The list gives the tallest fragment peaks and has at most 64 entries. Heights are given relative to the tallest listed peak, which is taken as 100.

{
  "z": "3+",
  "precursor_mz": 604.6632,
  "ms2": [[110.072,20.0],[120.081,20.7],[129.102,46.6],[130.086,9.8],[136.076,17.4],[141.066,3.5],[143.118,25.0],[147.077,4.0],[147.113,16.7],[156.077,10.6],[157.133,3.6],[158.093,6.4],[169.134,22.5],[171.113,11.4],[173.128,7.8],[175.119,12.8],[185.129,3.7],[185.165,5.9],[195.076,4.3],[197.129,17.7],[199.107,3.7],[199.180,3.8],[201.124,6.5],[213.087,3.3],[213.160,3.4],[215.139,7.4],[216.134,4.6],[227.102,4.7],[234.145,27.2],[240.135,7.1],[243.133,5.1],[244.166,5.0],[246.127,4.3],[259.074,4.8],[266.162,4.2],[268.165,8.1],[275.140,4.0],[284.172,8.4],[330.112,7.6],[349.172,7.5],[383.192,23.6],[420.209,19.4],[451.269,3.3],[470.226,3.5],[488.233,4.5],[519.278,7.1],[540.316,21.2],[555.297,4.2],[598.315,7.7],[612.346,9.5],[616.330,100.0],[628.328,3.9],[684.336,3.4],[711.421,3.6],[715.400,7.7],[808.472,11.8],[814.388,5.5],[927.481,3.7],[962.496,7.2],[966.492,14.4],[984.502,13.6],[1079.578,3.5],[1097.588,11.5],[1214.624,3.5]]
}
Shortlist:
#1 GLIGEKPDSSLVPVADSK | 0.99
Elemental formula: C79H134N20O28
Intensity explained: 63%
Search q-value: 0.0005
Neutral mass: 1810.968 Da
Order taken from the database: G1-L2, I3-K6, P7-S10
Matched peaks:
ion	m/z
y(1)-18	129.102
y(1)-17	130.086
a(2)	143.118
y(1)	147.113
VP-28 internal	169.134
b(2)	171.113
SL-28 internal	173.128
LV-28 internal	185.165
VP internal	197.129
SL internal	201.124
PD internal	213.087
LV internal	213.160
y(2)-18	216.134
y(2)	234.145
PVA internal	268.165
y(3)	349.172
PVAD internal	383.192
y(4)	420.209
EKPD internal	470.226
y(5)	519.278
y(6)-18	598.315
y(6)	616.330
y(7)	715.400
b(10)-18	966.492
b(10)	984.502
b(11)-18	1079.578
b(11)	1097.588
y(12)	1214.624

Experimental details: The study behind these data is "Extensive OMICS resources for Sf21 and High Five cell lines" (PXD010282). The study covers Spodoptera frugiperda and Trichoplusia ni. Sample details: strain: Sf21; material: cells; extract: tryptic peptides, high pH reversed-phase prefractionated; method: MaxQuant Andromeda peak list, HCD FTMS. The proteins underwent trypsin digestion. The peak lists were processed by MaxQuant, which moves fragments of known charge to their 1+ m/z.